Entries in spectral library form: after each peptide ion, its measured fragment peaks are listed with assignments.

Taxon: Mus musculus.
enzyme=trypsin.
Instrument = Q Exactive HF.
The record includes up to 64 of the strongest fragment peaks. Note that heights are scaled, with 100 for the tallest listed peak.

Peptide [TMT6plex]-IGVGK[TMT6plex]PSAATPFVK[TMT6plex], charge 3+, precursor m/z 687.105
m/z 120.081 intensidad 5 = immonium F
m/z 173.150 intensidad 5
m/z 176.160 intensidad 4
m/z 186.153 intensidad 5
m/z 188.160 intensidad 6
m/z 217.134 intensidad 5 = int(PF-CO)
m/z 229.167 intensidad 3
m/z 230.171 intensidad 100 = intact tag
m/z 245.129 intensidad 8 = int(PF)
m/z 256.129 intensidad 2 = int(PSA)
m/z 313.244 intensidad 3
m/z 315.260 intensidad 15 = a1
m/z 327.167 intensidad 3 = int(PSAA)
m/z 343.255 intensidad 12 = b1
m/z 376.276 intensidad 35 = y1
m/z 400.276 intensidad 13 = b2
m/z 410.204 intensidad 3
m/z 415.286 intensidad 4 = int(GK[TMT6plex])
m/z 443.319 intensidad 8
m/z 457.317 intensidad 11 = b5++
m/z 471.350 intensidad 6 = a3
m/z 475.345 intensidad 20 = y2
m/z 499.345 intensidad 9 = b3
m/z 535.359 intensidad 5
m/z 549.358 intensidad 10 = b7++
m/z 556.367 intensidad 6 = b4
m/z 562.339 intensidad 4
m/z 564.351 intensidad 3
m/z 565.347 intensidad 3
m/z 570.880 intensidad 13
m/z 571.380 intensidad 13 = int(GVGK[TMT6plex])
m/z 573.393 intensidad 11
m/z 584.878 intensidad 15 = b8++
m/z 606.400 intensidad 7
m/z 620.396 intensidad 14 = b9++
m/z 622.414 intensidad 8 = y3
m/z 648.912 intensidad 6
m/z 655.386 intensidad 4
m/z 656.922 intensidad 6
m/z 661.915 intensidad 5 = b10-H2O++
m/z 670.920 intensidad 13 = b10++
m/z 684.464 intensidad 3
m/z 719.467 intensidad 43 = y4
m/z 755.498 intensidad 2
m/z 756.501 intensidad 7
m/z 758.506 intensidad 4
m/z 759.508 intensidad 5
m/z 778.981 intensidad 3
m/z 792.984 intensidad 4 = b12++
m/z 820.515 intensidad 9 = y5
m/z 859.022 intensidad 4 = y13++
m/z 885.629 intensidad 3 = a5
m/z 891.554 intensidad 4 = y6
m/z 897.532 intensidad 3
m/z 913.624 intensidad 6 = b5
m/z 951.086 intensidad 3
m/z 951.586 intensidad 6
m/z 952.088 intensidad 7
m/z 953.091 intensidad 9
m/z 962.589 intensidad 3 = y7
m/z 1049.618 intensidad 2 = y8
m/z 1128.661 intensidad 3 = y9-H2O
m/z 1146.675 intensidad 15 = y9
m/z 1239.782 intensidad 3 = b9
How sure: almost certain

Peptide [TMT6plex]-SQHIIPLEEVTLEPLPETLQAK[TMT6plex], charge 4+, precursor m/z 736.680
m/z 101.072 intensidad 5 = immonium Q
m/z 102.056 intensidad 6 = immonium E
m/z 110.072 intensidad 4 = immonium H
m/z 120.081 intensidad 8
m/z 183.150 intensidad 21 = int(IP-CO)
m/z 187.144 intensidad 11 = int(TL-CO)
m/z 199.108 intensidad 17 = int(EP-CO)
m/z 211.145 intensidad 16 = int(IP)
m/z 215.140 intensidad 6 = int(TL)
m/z 227.103 intensidad 25 = int(EP)
m/z 230.171 intensidad 27 = intact tag
m/z 243.134 intensidad 4 = int(LE)
m/z 248.092 intensidad 7
m/z 251.144 intensidad 11
m/z 277.667 intensidad 5
m/z 279.185 intensidad 4
m/z 284.125 intensidad 4
m/z 291.664 intensidad 11 = b3++
m/z 298.180 intensidad 6
m/z 310.140 intensidad 20 = int(PET-H2O)
m/z 328.151 intensidad 18 = int(PET)
m/z 334.209 intensidad 4
m/z 340.187 intensidad 20 = int(PLE)
m/z 348.206 intensidad 15 = b4++
m/z 362.135 intensidad 19
m/z 376.276 intensidad 62 = y1
m/z 404.748 intensidad 12 = b5++
m/z 423.224 intensidad 5
m/z 441.234 intensidad 7 = int(TLEP)
m/z 445.262 intensidad 9 = b2
m/z 447.314 intensidad 43 = y2
m/z 453.275 intensidad 4 = b6++
m/z 469.231 intensidad 27 = int(PLEE)
m/z 475.220 intensidad 5
m/z 489.361 intensidad 22
m/z 509.817 intensidad 6 = b7++
m/z 554.325 intensidad 5 = a3
m/z 557.360 intensidad 5 = y3-H2O
m/z 558.347 intensidad 13 = y3-NH3
m/z 568.301 intensidad 8 = int(PLEEV)
m/z 574.335 intensidad 12 = b8++
m/z 575.373 intensidad 37 = y3
m/z 582.321 intensidad 32 = b3
m/z 602.446 intensidad 6
m/z 638.861 intensidad 32 = b9++
m/z 643.437 intensidad 5
m/z 651.335 intensidad 11
m/z 667.412 intensidad 5 = a4
m/z 669.348 intensidad 4 = int(PLEEVT)
m/z 688.394 intensidad 9 = b10++
m/z 688.457 intensidad 13 = y4
m/z 695.406 intensidad 47 = b4
m/z 700.409 intensidad 6
m/z 729.914 intensidad 27 = b11-H2O++
m/z 740.489 intensidad 24
m/z 768.421 intensidad 5
m/z 789.506 intensidad 14 = y5
m/z 807.486 intensidad 7
m/z 808.490 intensidad 100 = b5
m/z 815.437 intensidad 14
m/z 851.521 intensidad 4
m/z 914.503 intensidad 7
m/z 1015.602 intensidad 20 = y7
m/z 1016.592 intensidad 5
How sure: almost certain